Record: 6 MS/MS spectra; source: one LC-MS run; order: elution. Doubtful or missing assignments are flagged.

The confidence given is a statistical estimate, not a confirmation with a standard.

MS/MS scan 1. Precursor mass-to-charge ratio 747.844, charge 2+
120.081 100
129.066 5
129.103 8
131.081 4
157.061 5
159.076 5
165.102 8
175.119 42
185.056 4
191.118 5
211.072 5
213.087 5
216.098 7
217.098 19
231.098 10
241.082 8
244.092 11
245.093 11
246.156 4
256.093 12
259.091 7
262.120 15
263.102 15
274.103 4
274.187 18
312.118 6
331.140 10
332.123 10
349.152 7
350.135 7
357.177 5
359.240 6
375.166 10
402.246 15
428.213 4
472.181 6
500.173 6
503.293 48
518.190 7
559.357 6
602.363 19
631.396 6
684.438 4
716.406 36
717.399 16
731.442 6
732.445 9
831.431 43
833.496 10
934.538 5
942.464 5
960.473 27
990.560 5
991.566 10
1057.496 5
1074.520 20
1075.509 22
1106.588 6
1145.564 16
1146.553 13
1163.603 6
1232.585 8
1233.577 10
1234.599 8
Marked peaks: y1+ at 175.119 | y2+ at 274.187 | y3+ at 402.246 | y4+ at 503.293 | y5+ at 602.363 | y6+ at 716.406 | y7+ at 831.431 | y8+ at 960.473 | y9+ at 1074.520 | y10+ at 1145.564 | y11+ at 1232.585 | b2+ at 263.102 | b3+ at 350.135 | y8-H2O+ at 942.464 | y9-NH3+ at 1057.496 | b2-H2O+ at 245.093 | b3-H2O+ at 332.123 | b5-NH3+ at 518.190 | int SA-CO at 131.081 | int SA at 159.076 | int NE-CO at 216.098 | int NE at 244.092 | int N(+0.98)SA-H2O at 256.093 | int N(+0.98)SA at 274.103 | imm F at 120.081
Sequence: FN(+0.98)SANEDNVTQVR (prob. 0.60); or FNSAN(+0.98)EDNVTQVR (prob. 0.30)
From protein: Catalase (Cat, P24270)

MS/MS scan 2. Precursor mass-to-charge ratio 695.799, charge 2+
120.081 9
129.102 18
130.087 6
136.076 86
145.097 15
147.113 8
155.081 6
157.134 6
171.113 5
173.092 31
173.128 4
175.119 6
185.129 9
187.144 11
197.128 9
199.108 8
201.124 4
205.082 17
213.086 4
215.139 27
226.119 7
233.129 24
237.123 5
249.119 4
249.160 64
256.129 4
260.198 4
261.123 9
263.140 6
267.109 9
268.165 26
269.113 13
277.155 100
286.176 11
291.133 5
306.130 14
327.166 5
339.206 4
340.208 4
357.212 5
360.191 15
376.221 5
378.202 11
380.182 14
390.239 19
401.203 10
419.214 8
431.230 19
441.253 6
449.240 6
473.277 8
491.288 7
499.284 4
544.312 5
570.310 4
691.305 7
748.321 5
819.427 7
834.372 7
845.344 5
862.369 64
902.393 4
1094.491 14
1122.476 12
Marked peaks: y2+ at 269.113 | b5+ at 691.305 | b6+ at 748.321 | b7+ at 862.369 | b9+ at 1122.476 | b7-NH3+ at 845.344 | a7+ at 834.372 | a9+ at 1094.491 | imm F at 120.081 | imm Y at 136.076
Sequence: RFEEEGNPYYS (prob. 0.65)

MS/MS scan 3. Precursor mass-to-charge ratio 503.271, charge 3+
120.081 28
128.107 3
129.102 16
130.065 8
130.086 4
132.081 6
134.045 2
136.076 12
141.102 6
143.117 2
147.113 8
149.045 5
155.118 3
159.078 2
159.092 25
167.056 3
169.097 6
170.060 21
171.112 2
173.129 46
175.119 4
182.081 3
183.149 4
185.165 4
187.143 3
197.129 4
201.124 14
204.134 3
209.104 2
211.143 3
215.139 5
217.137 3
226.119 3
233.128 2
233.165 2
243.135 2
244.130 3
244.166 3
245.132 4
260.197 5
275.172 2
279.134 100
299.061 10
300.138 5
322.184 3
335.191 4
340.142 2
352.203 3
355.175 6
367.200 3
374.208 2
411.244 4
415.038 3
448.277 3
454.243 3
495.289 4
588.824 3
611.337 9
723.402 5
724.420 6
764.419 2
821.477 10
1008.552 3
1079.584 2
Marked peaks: y1+ at 147.113 | y2+ at 204.134 | y3+ at 367.200 | y4+ at 495.289 | y6+ at 723.402 | y8+ at 1008.552 | y9+ at 1079.584 | y10++ at 588.824 | b2+ at 201.124 | y1-H2O+ at 129.102 | y1-NH3+ at 130.086 | a2+ at 173.129 | int MPA at 300.138 | int PAW at 355.175 | int PAWV at 454.243 | imm Y at 136.076 | imm W at 159.092
Sequence: TVMPAWVIDKYGK (prob. 0.99)
Elemental formula: C71H110N16O18S | Intensity explained: 34% | From protein: NAD(P)H oxidoreductase RTN4IP1, mitochondrial (Rtn4ip1, Q924D0)

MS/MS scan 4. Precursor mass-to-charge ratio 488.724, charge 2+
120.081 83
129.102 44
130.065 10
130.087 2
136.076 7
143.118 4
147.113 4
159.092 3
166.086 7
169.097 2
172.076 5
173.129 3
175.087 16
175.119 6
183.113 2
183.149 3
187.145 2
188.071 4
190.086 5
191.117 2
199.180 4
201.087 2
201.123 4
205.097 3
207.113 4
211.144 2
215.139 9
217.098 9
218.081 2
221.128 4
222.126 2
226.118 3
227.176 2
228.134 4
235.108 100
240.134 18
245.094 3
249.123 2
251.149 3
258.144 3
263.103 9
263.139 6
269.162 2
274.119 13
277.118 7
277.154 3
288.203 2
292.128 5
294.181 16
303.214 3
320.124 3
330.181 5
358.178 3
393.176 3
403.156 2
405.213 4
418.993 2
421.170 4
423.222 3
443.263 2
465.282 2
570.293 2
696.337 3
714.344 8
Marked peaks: y1+ at 166.086 | y2+ at 294.181 | y3+ at 423.222 | y4+ at 570.293 | y6+ at 714.344 | b2+ at 263.103 | b3+ at 320.124 | y2-NH3+ at 277.154 | y3-H2O+ at 405.213 | y6-H2O+ at 696.337 | b2-H2O+ at 245.094 | a2+ at 235.108 | a3+ at 292.128 | int FG at 205.097 | int EK-H2O at 240.134 | int FE-CO at 249.123 | int EK at 258.144 | int FE at 277.118 | int GSFE at 421.170 | imm F at 120.081
Sequence: DFGSFEKF (prob. 0.85)
Elemental formula: C47H61N9O14 | Intensity explained: 56% | From protein: Superoxide dismutase [Mn], mitochondrial (Sod2, P09671)

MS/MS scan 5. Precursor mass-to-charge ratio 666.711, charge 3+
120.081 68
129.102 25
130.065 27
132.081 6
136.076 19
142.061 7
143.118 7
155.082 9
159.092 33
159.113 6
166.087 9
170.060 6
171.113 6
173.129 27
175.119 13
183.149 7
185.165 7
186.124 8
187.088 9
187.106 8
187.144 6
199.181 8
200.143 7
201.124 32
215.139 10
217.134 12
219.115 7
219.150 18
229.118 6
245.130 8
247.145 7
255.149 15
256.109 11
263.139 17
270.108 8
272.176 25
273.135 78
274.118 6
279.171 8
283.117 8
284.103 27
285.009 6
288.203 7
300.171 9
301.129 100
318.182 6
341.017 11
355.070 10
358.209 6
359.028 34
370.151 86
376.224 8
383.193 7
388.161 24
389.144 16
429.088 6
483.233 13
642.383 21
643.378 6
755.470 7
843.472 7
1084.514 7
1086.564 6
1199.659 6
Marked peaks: y1+ at 175.119 | y7+ at 843.472 | y9+ at 1086.564 | y10+ at 1199.659 | b2+ at 300.171 | a2+ at 272.176 | imm W at 159.092
Sequence: WLITVGKLDQGLQELQR as its M+1 isotope (prob. 0.65)

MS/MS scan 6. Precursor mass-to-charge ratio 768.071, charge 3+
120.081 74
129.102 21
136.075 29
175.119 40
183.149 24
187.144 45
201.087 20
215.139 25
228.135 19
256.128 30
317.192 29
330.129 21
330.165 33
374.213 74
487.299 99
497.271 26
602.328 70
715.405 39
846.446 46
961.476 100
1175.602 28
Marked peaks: y1+ at 175.119 | y3+ at 317.192 | y4+ at 374.213 | y5+ at 487.299 | y6+ at 602.328 | y7+ at 715.405 | y8+ at 846.446 | y9+ at 961.476 | y11+ at 1175.602 | b3-H2O+ at 256.128 | b5-H2O+ at 497.271 | int TL-CO at 187.144 | int AE at 201.087 | int TL at 215.139 | int VQ at 228.135 | int AEE at 330.129 | int TLD at 330.165
Sequence: SSVQLLAEEAVTLDMLDLGAAR (prob. 0.90)
Elemental formula: C98H168N26O35S | Intensity explained: 83% | From protein: ATP synthase F(1) complex subunit delta, mitochondrial (Atp5f1d, Q9D3D9)

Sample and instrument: The sample comes from Mus musculus. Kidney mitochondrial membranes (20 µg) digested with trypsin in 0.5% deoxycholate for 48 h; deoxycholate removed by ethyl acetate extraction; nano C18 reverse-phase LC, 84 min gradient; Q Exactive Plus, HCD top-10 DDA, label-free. Sample conditions: material: kidney mitochondrial membranes; genotype: Ndufs4 knockout (-/-); health: Leigh syndrome model; time: age 4-5 weeks. Protease for the digest: trypsin. Fragmentation was carried out by HCD.